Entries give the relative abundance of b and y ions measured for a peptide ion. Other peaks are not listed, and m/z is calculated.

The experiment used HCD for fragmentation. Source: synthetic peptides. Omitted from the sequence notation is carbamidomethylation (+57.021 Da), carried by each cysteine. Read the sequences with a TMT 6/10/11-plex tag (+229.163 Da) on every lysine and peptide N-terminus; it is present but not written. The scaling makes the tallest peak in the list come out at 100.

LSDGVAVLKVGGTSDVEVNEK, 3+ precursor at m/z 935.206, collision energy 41
343.254 48 b1
376.276 89 y1
430.286 20 b2
505.318 30 y2
545.313 100 b3
602.335 40 b4
619.361 45 y3
671.429 52 b9^2
701.403 52 b5
718.430 28 y4
720.963 10 b10^2
772.440 72 b6
847.472 15 y5
871.509 47 b7
910.512 8 y13^2
946.541 27 y6
984.593 18 b8
1043.593 8 b17^2
1052.107 8 y16^2
1363.690 11 y11

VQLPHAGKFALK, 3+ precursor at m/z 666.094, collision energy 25
329.239 5 b1
376.276 5 y1
457.297 3 b2
489.360 2 y2
560.397 2 y3
561.376 5 y6^2
570.381 9 b3
596.895 7 y7^2
665.424 100 y8^2
707.465 4 y4
713.950 20 y9^2
718.943 3 b9^2
754.461 3 b10^2
770.492 5 y10^2
804.493 3 b5
811.003 4 b11^2
834.522 9 y11^2
875.530 3 b6
1121.745 2 y6

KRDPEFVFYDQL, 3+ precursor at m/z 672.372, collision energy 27
132.102 18 y1
260.160 16 y2
375.187 8 y3
429.782 45 b3^2
478.308 10 b4^2
538.251 2 y4
542.829 10 b5^2
587.428 2 b1
616.364 27 b6^2
665.898 71 b7^2
685.319 4 y5
739.432 96 b8^2
820.964 53 b9^2
858.556 6 b3
878.477 100 b10^2
942.506 31 b11^2

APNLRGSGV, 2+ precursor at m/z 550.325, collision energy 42
118.086 11 y1
175.108 30 y2
262.140 6 y3
301.207 100 b1
319.161 3 y4
391.248 25 b5^2
398.260 3 b2
400.225 3 y8^2
419.758 4 b6^2
463.274 2 b7^2
475.262 5 y5
491.785 6 b8^2
512.303 48 b3
588.346 4 y6
625.387 16 b4
702.389 3 y7
799.442 38 y8

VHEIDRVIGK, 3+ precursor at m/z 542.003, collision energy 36
298.174 11 b3^2
329.239 33 b1
376.276 100 y1
401.279 93 y5^2
412.229 11 b5^2
433.297 75 y2
466.298 21 b2
490.280 33 b6^2
515.335 47 y7^2
546.381 56 y3
579.856 16 y8^2
595.340 33 b3
596.356 16 b8^2
624.867 7 b9^2
645.450 28 y4
648.385 68 y9^2
708.424 11 b4
823.451 33 b5

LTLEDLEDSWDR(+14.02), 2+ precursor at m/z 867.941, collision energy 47
189.135 100 y1
304.162 6 y2
343.254 46 b1
444.302 35 b2
490.241 4 y3
557.386 13 b3
577.273 36 y4
686.429 9 b4
692.300 6 y5
801.456 36 b5
914.540 3 b6
934.427 6 y7
1043.582 1 b7
1049.453 2 y8
1158.609 2 b8

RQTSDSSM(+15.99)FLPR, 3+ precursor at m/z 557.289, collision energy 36
175.119 19 y1
193.639 5 b1^2
257.669 4 b2^2
272.172 22 y2
308.192 4 b3^2
351.708 5 b4^2
385.256 12 y3
386.271 5 b1
409.222 100 b5^2
452.738 7 b6^2
496.254 15 b7^2
532.324 24 y4
569.772 18 b8^2
615.378 19 b3
643.306 9 b9^2
679.360 3 y5
699.848 3 b10^2
702.410 14 b4
748.374 1 b11^2
766.392 3 y6
817.437 4 b5
853.424 6 y7
904.469 8 b6
968.451 1 y8
991.501 7 b7
1138.536 1 b8

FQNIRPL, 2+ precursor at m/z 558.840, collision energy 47
132.102 3 y1
229.155 75 y2
377.239 62 b1
385.256 13 y3
444.766 11 b5^2
498.340 9 y4
505.297 79 b2
612.383 7 y5
619.340 100 b3
732.424 20 b4
740.441 9 y6

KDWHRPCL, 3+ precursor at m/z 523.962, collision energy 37
132.102 6 y1
292.133 13 y2
294.218 7 b1^2
341.676 3 y5^2
351.731 100 b2^2
389.185 26 y3
444.771 12 b3^2
513.300 23 b4^2
587.428 3 b1
591.351 5 b5^2
682.345 10 y5
702.455 8 b2
868.425 40 y6
888.534 5 b3
983.452 5 y7
1025.593 4 b4

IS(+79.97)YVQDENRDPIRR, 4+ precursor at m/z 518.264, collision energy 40
175.119 27 y1
271.182 100 y4^2
309.514 1 y7^3
331.220 2 y2
343.254 7 b1
352.528 1 y8^3
444.304 2 y3
463.768 1 y7^2
510.253 2 b2
528.289 2 y8^2
541.357 6 y4
585.802 2 y9^2
649.832 3 y10^2
707.832 2 b9^2
765.345 1 b10^2
772.384 1 b4